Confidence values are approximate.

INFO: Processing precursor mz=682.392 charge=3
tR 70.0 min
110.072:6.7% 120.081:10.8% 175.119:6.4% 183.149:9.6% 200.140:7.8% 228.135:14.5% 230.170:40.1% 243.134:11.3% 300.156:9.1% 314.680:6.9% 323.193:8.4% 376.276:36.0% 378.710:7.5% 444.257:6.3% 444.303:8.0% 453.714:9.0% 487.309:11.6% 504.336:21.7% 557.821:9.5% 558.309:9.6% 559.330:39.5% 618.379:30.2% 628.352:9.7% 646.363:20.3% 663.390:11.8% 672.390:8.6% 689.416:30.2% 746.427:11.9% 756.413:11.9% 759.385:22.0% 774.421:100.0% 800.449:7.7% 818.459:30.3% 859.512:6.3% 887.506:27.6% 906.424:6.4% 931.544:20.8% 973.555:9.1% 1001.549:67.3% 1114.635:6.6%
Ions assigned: 376.276 is y1 | 504.336 is y2 | 618.379 is y3 | 689.416 is y4 | 818.459 is y5 | 931.544 is y6 | 444.303 is b2 | 559.330 is b3 | 646.363 is b4 | 774.421 is b5 | 887.506 is b6 | 1001.549 is b7 | 1114.635 is b8 | 487.309 is y2-NH3 | 672.390 is y4-NH3 | 800.449 is y5-H2O | 628.352 is b4-H2O | 756.413 is b5-H2O | 746.427 is a5 | 859.512 is a6 | 973.555 is a7 | 200.140 is int LN-CO | 228.135 is int LN | 243.134 is int LE | 230.170 is whole tag
Interpretation: [TMT6plex]-TLDSQLNILEANQK[TMT6plex]
Conf.: 99%
Next best: none
Monoisotopic mass: 2044.1570 Da
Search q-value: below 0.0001
From protein: Transmembrane GTPase Marf (Marf, Q7YU24)
Measured neutral mass: 2044.154 Da
Order not fixed by the main ion series: T1-L2

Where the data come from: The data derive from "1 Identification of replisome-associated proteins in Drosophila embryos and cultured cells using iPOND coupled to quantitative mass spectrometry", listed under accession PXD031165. Species: Drosophila melanogaster. Recorded for this sample: extract: iPOND streptavidin pull-down of EdU-labelled nascent chromatin; multiplexed conditions: EdU pulse and thymidine chase replicates. Digestion was done with trypsin. Fragmentation = HCD.